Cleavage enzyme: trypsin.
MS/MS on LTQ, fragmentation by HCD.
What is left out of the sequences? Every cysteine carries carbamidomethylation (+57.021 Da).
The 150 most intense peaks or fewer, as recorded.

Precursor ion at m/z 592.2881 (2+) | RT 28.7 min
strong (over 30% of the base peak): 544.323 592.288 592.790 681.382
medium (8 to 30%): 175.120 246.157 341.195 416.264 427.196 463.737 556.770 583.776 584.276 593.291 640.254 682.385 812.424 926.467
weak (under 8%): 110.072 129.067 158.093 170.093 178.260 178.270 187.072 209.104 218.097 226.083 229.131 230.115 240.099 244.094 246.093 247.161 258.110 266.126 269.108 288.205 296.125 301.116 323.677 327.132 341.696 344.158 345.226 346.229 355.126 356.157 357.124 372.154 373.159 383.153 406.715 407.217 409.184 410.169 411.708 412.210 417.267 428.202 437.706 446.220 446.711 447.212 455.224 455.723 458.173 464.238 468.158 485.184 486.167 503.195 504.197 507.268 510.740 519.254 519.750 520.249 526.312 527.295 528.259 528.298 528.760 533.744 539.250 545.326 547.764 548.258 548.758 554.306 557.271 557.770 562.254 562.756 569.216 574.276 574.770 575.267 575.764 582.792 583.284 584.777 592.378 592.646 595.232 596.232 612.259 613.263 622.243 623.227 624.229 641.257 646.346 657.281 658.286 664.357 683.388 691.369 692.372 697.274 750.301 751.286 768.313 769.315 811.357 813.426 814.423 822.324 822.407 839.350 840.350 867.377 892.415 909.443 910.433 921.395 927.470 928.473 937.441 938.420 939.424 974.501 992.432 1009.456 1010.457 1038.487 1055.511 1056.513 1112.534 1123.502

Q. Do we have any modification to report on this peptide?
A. No modifications to list.

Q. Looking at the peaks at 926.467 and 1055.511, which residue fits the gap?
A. Here the gap is 129.044, a match for glutamate (E) with its residue mass of 129.043.

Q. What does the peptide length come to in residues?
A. It has 11 residues.

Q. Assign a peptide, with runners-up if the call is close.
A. AGENMHQAVAR
Posterior probability: 0.99
Alternatives: none found

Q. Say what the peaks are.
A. {"110.072": "imm H", "129.067": "b2+", "158.093": "y1-NH3+", "175.120": "y1+", "187.072": "int GE", "218.097": "int NM-CO", "226.083": "int EN-H2O", "229.131": "y2-NH3+", "230.115": "a3+", "240.099": "b3-H2O+", "244.094": "int EN", "246.093": "int NM", "246.157": "y2+", "247.161": "y2+ isotope", "258.110": "b3+", "266.126": "int HQ", "269.108": "int MH", "301.116": "int GEN", "341.195": "y6++", "341.696": "y6++ isotope", "344.158": "a4+", "345.226": "y3+", "346.229": "y3+ isotope", "355.126": "b4-NH3+", "372.154": "b4+", "373.159": "b4+ isotope", "383.153": "int NMH", "406.715": "y7++", "407.217": "y7++ isotope", "416.264": "y4+", "417.267": "y4+ isotope", "455.224": "y8-NH3++", "455.723": "y8-NH3++ isotope", "463.737": "y8++", "464.238": "y8++ isotope", "485.184": "b5-H2O+", "486.167": "b5-NH3+", "503.195": "b5+", "504.197": "b5+ isotope", "519.254": "y9-H2O++", "527.295": "y5-NH3+", "528.259": "y9++", "528.298": "y5-NH3+ isotope", "528.760": "y9++ isotope", "544.323": "y5+", "545.326": "y5+ isotope", "547.764": "y10-H2O++", "548.258": "y10-NH3++", "548.758": "y10-NH3++ isotope", "556.770": "y10++", "557.271": "y10++ isotope", "557.770": "y10++ 2nd isotope", "583.284": "prec-H2O++", "583.776": "prec-NH3++", "584.276": "prec-NH3++ isotope", "584.777": "prec-NH3++ 2nd isotope", "592.288": "prec++", "592.790": "prec++ isotope", "593.291": "prec++ 2nd isotope", "612.259": "a6+", "613.263": "a6+ isotope", "622.243": "b6-H2O+", "623.227": "b6-NH3+", "624.229": "b6-NH3+ isotope", "640.254": "b6+", "641.257": "b6+ isotope", "664.357": "y6-NH3+", "681.382": "y6+", "682.385": "y6+ isotope", "683.388": "y6+ 2nd isotope", "750.301": "b7-H2O+", "751.286": "b7-NH3+", "768.313": "b7+", "769.315": "b7+ isotope", "811.357": "a8+", "812.424": "y7+", "813.426": "y7+ isotope", "814.423": "y7+ 2nd isotope", "822.324": "b8-NH3+", "839.350": "b8+", "840.350": "b8+ isotope", "909.443": "y8-NH3+", "921.395": "b9-NH3+", "926.467": "y8+", "927.470": "y8+ isotope", "928.473": "y8+ 2nd isotope", "938.420": "b9+", "939.424": "b9+ isotope", "992.432": "b10-NH3+", "1009.456": "b10+", "1010.457": "b10+ isotope", "1038.487": "y9-NH3+", "1055.511": "y9+", "1056.513": "y9+ isotope", "1112.534": "y10+"}